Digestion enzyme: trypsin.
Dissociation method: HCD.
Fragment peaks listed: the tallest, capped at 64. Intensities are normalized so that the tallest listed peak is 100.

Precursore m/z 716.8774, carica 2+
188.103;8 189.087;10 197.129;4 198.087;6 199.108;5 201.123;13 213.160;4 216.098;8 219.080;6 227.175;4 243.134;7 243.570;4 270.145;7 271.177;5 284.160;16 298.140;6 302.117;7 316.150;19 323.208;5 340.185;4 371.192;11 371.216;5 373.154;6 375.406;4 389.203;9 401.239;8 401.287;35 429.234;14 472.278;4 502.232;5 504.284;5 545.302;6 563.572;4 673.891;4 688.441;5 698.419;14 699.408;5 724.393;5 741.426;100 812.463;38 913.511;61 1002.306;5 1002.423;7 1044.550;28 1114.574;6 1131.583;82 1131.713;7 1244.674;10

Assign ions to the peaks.
- b2, 189.087
- internal-PV, 197.129
- internal-SI, 201.123
- internal-VL, 213.160
- internal-SM, 219.080
- internal-TAP, 270.145
- b3-H2O, 284.160
- b4-H2O, 371.192
- y6^2+, 371.216
- b4, 389.203
- b5-H2O, 502.232
- y4, 545.302
- y6-NH3, 724.393
- y6, 741.426
- y7, 812.463
- y8, 913.511
- y9, 1044.550
- y10, 1131.583
- y11, 1244.674

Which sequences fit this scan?
#1 TSISMTAPVLQER (confidence 0.99)

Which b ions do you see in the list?
b2 and b4.

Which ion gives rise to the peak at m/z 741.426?
It is y6 at m/z 741.426: the last 6 residues (PVLQER), charge 1+.